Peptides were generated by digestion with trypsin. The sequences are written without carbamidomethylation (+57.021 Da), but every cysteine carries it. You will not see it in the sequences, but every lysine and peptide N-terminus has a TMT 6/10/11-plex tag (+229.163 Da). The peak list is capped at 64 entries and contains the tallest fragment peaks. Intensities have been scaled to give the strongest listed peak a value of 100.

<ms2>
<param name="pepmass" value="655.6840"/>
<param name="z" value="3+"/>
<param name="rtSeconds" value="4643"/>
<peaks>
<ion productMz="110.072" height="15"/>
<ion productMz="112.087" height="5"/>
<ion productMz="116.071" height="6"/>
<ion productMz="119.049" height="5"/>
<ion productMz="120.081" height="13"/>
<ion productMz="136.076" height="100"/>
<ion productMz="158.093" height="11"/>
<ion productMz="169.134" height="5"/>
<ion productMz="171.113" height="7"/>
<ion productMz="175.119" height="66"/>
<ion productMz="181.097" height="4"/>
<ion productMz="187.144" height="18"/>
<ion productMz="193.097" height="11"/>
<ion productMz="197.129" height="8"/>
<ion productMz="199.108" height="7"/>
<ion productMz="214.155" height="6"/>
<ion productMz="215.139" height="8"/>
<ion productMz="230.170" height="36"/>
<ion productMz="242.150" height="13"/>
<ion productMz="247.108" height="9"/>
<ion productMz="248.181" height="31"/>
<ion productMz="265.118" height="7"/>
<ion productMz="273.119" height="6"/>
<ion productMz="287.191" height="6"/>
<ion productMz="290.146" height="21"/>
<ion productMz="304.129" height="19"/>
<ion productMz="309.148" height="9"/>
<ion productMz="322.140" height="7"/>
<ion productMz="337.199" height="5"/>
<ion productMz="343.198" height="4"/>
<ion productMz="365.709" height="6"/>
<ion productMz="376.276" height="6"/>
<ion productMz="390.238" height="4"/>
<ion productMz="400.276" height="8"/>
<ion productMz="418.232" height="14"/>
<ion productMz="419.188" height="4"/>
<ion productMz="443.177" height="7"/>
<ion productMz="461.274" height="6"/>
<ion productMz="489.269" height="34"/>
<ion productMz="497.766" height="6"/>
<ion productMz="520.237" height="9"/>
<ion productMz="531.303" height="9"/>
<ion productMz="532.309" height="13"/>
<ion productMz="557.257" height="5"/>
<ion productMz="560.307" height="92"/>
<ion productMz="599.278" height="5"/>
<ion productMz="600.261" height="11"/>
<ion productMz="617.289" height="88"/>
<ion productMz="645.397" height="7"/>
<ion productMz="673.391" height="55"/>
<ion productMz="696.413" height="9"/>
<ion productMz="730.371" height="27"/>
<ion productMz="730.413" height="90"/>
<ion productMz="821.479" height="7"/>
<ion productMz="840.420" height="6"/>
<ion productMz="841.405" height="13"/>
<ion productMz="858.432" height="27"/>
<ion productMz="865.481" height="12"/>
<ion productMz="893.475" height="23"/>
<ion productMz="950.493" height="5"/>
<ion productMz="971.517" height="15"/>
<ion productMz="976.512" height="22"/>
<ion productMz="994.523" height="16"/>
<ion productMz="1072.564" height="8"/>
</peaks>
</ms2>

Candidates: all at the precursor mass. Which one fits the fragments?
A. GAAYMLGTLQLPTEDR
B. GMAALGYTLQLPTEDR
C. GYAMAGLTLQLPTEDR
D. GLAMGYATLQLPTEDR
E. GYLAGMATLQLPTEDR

GMAALGYTLQLPTEDR, option B.

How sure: 0.99
Annotation:
m/z 112.087: imm. R-NH3
m/z 136.076: imm. Y
m/z 158.093: y1-NH3+
m/z 171.113: internal LG
m/z 175.119: y1+
m/z 181.097: internal PT-H2O
m/z 187.144: internal TL-CO
m/z 197.129: internal TL-H2O
m/z 199.108: internal PT
m/z 214.155: internal LQ-CO
m/z 215.139: internal TL
m/z 230.170: cleaved tag
m/z 242.150: internal LQ
m/z 247.108: internal YT-H2O
m/z 265.118: internal YT
m/z 273.119: y2-NH3+
m/z 287.191: b1+
m/z 290.146: y2+
m/z 304.129: internal GYT-H2O
m/z 309.148: y5++
m/z 322.140: internal GYT
m/z 343.198: internal TLQ
m/z 390.238: a2+
m/z 418.232: b2+
m/z 419.188: y3+
m/z 443.177: internal PTED
m/z 461.274: a3+
m/z 489.269: b3+
m/z 520.237: y4+
m/z 532.309: a4+
m/z 560.307: b4+
m/z 599.278: y5-H2O+
m/z 600.261: y5-NH3+
m/z 617.289: y5+
m/z 645.397: a5+
m/z 673.391: b5+
m/z 730.371: y6+
m/z 730.413: b6+
m/z 840.420: y7-H2O+
m/z 841.405: y7-NH3+
m/z 858.432: y7+
m/z 865.481: a7+
m/z 893.475: b7+
m/z 971.517: y8+
m/z 976.512: b8-H2O+
m/z 994.523: b8+
m/z 1072.564: y9+